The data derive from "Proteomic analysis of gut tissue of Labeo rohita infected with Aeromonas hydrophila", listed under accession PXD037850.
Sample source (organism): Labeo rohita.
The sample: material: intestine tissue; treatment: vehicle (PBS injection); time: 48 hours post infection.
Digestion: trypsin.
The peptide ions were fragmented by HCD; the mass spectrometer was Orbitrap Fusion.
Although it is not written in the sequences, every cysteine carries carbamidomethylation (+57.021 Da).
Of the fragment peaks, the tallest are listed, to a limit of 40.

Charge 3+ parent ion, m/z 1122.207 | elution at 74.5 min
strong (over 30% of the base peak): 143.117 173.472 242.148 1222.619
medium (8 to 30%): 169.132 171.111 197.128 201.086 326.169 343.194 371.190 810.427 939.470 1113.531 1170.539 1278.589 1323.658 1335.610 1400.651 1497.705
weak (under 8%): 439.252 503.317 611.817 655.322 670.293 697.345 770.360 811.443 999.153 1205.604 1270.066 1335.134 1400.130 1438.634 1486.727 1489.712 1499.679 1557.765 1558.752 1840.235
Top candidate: GIAEPVEITDN(deam)GDGTHTVAYTPSVEGSYSVAVK (weak, 55%)
Annotation: y5+ at 503.317 | y8+ at 810.427 | y9+ at 939.470 | y12+ at 1222.619 | y12++ at 611.817 | y13+ at 1323.658 | y14+ at 1486.727 | y15+ at 1557.765 | y23++ at 1170.539 | y25++ at 1278.589 | y26++ at 1335.134 | y29++ at 1497.705 | b2+ at 171.111 | b3+ at 242.148 | b4+ at 371.190 | y12-NH3+ at 1205.604 | y25-NH3++ at 1270.066 | a2+ at 143.117 | a4+ at 343.194 | int. PV-CO at 169.132 | int. PV at 197.128 | int. AE at 201.086 | int. EPV at 326.169 | int. PVEI at 439.252 | int. PVEITD at 655.322